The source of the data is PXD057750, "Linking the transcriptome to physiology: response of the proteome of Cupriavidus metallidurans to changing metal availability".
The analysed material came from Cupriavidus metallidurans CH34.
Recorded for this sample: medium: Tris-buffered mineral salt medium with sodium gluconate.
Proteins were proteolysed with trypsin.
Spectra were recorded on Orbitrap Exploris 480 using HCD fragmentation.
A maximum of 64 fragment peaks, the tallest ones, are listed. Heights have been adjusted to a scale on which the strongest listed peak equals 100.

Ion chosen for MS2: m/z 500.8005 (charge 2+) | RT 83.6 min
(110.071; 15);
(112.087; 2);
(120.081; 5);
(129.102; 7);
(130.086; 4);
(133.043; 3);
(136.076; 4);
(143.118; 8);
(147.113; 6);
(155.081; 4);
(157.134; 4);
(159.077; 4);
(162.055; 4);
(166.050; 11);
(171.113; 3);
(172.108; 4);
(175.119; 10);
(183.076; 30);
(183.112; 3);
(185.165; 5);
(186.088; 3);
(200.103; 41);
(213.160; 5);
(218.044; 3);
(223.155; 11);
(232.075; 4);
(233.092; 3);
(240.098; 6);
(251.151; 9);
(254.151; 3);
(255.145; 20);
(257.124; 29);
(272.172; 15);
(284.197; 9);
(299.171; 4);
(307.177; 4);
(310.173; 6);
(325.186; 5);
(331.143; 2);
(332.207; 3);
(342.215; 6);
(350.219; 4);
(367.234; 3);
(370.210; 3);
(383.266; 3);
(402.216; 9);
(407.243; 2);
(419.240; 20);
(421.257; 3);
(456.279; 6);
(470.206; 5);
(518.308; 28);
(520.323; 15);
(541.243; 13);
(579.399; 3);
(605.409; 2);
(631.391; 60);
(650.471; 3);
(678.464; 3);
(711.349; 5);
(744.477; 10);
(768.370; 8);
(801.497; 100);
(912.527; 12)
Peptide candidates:
1. AQGILVFPR (prob. 99%)
Modified residues: none | Chemical formula: C47H77N13O11 | Calculated monoisotopic mass: 999.5866 Da | Mass error: -0.1 ppm | Matched intensity: 70% | Bonds covered: 7 of 8 | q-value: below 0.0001 | Protein: Ysc84 actin-binding domain-containing protein (Rmet_0421, Q1LRB9) | Position in protein: 68-76 | Measured neutral mass: 999.586 Da | Order taken from the database: A1-Q2
Assigned peaks:
| m/z | ion |
|---|---|
| 175.119 | y1 |
| 272.172 | y2 |
| 419.240 | y3 |
| 518.308 | y4 |
| 631.391 | y5 |
| 744.477 | y6 |
| 801.497 | y7 |
| 200.103 | b2 |
| 257.124 | b3 |
| 370.210 | b4 |
| 255.145 | y2-NH3 |
| 402.216 | y3-NH3 |
| 912.527 | y8-NH3 |
| 183.076 | b2-NH3 |
| 240.098 | b3-NH3 |
| 172.108 | a2 |
| 342.215 | a4 |
| 143.118 | int GI-CO |
| 171.113 | int GI |
| 185.165 | int LV-CO |
| 186.088 | int QG |
| 213.160 | int LV |
| 284.197 | int GIL |
| 299.171 | int QGI |
| 383.266 | int GILV |
| 112.087 | imm(R-NH3) |
| 120.081 | imm(F) |
Likely co-fragmented peptide: HIVLGLTGGIAC[+57.0215]YK, 3+, precursor 501.28. Ions: y1 147.113, b2 251.151, y2 310.173, b3 350.219, y3 470.206, b5 520.323, y4 541.243, y6 711.349, y7 768.370